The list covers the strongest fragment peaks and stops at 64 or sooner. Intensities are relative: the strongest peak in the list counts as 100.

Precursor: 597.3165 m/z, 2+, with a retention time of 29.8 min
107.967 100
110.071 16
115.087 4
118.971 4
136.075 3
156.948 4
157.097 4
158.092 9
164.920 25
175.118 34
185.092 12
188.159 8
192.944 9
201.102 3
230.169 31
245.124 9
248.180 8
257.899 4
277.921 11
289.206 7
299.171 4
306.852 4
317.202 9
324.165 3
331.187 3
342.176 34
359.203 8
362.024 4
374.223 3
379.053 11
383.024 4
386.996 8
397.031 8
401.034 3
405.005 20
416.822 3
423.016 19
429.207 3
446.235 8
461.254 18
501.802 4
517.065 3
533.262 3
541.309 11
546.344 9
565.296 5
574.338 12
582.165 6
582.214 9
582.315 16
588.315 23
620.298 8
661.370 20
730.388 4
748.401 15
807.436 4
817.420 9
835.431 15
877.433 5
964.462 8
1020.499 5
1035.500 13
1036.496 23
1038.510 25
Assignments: 175.118: y1 | 359.203: y3 | 446.235: y4 | 533.262: y5 | 620.298: y6 | 877.433: y9 | 317.202: b1 | 374.223: b2 | 461.254: b3 | 574.338: b4 | 661.370: b5 | 748.401: b6 | 835.431: b7 | 158.092: y1-NH3 | 245.124: y2-NH3 | 342.176: y3-NH3 | 429.207: y4-NH3 | 730.388: b6-H2O | 817.420: b7-H2O | 289.206: a1 | 546.344: a4 | 807.436: a7 | 588.315: precursor-H2O 2+ | 230.169: intact tag
Assignment: [TMT6plex]-SGSISSSPSR (confidence 99%)
Formula: C45[13C]4H85N14[15N]O19 | Theoretical neutral mass: 1192.6251 Da | Matched intensity: 41% | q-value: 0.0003 | Order not shown by the fragments: P8-S9

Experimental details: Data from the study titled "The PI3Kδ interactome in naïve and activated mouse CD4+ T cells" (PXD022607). The material is from Mus musculus. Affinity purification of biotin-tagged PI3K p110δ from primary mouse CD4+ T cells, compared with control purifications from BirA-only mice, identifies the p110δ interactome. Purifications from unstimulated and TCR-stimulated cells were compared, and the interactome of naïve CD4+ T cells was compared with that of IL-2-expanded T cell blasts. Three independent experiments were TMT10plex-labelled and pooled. Recorded for this sample: material: CD4+ T cell blasts; extract: streptavidin affinity purification; mixed: p110δ-AviTag vs control pull-down, unstimulated vs TCR-stimulated. The enzyme used for digestion was trypsin. Instrument = Q Exactive Plus; fragmentation = HCD.